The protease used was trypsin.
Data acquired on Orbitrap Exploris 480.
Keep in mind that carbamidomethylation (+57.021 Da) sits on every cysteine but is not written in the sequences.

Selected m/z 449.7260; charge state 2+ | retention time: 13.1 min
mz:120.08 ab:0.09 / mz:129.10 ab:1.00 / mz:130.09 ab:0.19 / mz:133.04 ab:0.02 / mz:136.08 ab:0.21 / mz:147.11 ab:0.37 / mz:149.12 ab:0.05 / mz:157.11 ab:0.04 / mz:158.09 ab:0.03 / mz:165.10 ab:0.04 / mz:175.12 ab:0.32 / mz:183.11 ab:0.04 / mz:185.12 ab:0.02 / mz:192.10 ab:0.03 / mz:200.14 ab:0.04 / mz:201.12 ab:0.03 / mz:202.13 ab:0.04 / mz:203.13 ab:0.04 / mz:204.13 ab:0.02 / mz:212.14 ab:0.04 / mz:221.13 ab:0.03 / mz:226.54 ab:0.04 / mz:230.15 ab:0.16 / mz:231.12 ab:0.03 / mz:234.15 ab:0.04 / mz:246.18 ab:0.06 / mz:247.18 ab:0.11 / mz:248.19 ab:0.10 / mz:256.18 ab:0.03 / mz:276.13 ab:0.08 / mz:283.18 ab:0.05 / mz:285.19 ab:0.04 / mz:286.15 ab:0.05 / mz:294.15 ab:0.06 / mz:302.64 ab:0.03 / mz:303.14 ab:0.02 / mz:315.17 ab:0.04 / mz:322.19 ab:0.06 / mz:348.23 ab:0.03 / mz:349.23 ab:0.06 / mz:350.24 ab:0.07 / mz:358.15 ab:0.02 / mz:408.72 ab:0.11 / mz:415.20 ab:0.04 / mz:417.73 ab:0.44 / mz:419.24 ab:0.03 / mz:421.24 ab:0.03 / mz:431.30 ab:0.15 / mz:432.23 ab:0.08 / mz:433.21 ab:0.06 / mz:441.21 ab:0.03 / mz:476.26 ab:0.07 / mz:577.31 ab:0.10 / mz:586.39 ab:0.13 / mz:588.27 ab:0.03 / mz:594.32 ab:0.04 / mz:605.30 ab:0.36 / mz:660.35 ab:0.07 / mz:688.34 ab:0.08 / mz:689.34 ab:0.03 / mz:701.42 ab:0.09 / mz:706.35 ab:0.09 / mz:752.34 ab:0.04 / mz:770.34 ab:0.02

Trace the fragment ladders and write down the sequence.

Given a precursor m/z of 449.7260 and a charge of 2+, the neutral mass equals 897.437 Da.

b ladder, read from the N-terminal end, beginning with a proton (1.007):
b2 256.18: +255.17 = a gap that may be R + V (this step gives no order)
b3 419.24: +163.06 = Y
b4 476.26: +57.02 = G
b5 605.30: +129.04 = E
b6 752.34: +147.04 = M(+15.99)
MH+ minus water minus the last b ion: 128.09 = K

Partial sequence: <255.17>YGEM[+15.9949]K.

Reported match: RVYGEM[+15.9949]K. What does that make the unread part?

- RV: calculated 255.170, observed 255.17
Calculated mass 897.438 Da; observed 897.437 Da.

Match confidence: secure
What each peak is:
m/z 147.11: y1+
m/z 294.15: y2+
m/z 256.18: b2+
m/z 419.24: b3+
m/z 476.26: b4+
m/z 605.30: b5+
m/z 752.34: b6+
m/z 129.10: y1-H2O+
m/z 130.09: y1-NH3+
m/z 230.15: y2-CH4SO+
m/z 588.27: b5-NH3+
m/z 688.34: b6-CH4SO+
m/z 577.31: a5+
m/z 417.73: parent-CH4SO++
m/z 441.21: parent-NH3++
m/z 136.08: Imm-Y